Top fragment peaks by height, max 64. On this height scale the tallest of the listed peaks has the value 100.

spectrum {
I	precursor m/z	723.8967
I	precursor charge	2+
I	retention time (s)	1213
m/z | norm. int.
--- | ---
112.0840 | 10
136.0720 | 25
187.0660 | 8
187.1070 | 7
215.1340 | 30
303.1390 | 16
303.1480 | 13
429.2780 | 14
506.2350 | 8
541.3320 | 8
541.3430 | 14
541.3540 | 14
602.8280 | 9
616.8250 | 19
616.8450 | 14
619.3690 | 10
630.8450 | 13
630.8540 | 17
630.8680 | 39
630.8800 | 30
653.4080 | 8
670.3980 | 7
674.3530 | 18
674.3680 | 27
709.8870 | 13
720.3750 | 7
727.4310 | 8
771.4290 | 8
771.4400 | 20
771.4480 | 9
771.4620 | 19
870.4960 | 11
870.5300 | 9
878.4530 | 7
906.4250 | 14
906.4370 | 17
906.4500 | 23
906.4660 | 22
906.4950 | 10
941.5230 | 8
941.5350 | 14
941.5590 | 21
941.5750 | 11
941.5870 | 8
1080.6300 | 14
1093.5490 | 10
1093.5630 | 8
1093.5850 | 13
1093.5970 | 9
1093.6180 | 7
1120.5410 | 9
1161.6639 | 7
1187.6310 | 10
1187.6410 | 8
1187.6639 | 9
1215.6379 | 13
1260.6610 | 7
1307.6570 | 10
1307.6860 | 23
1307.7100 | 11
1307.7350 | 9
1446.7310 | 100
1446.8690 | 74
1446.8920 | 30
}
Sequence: GEYRAVTELGRPV [0.99]
Modified residues: none
Monoisotopic mass: 1445.7627 Da
Intensity explained: 20%
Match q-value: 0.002
Source protein: HLA class II histocompatibility antigen, DR beta 3 chain (HLA-DRB3, P79483)
Position in protein: 74-86
Species: Homo sapiens
Precursor neutral mass: 1445.779 Da
Peak identities: 112.0840 R-NH3 immonium, 187.0660 b2, 215.1340 y2, 506.2350 b4, 541.3430 y5, 616.8250 b11^2, 630.8540 y11^2, 670.3980 y6, 771.4400 y7, 870.4960 y8, 906.4370 b8, 941.5350 y9, 1080.6300 y10-NH3, 1215.6379 b11-NH3, 1260.6610 y11

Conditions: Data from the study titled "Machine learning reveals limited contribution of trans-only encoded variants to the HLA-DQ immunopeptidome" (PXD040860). The sample material stems from Homo sapiens. Experimental condition: run type: fraction series; strain: IHW09075; material: HLA-homozygous B lymphoblastoid cells; medium: RPMI with 15% fetal bovine serum and sodium pyruvate; extract: HLA-DQ-bound peptides (SPVL3 antibody affinity eluate); fraction: RP-HPLC fraction 20. Protease treatment was omitted before the peptides were measured. Spectra were acquired on TripleTOF 5600.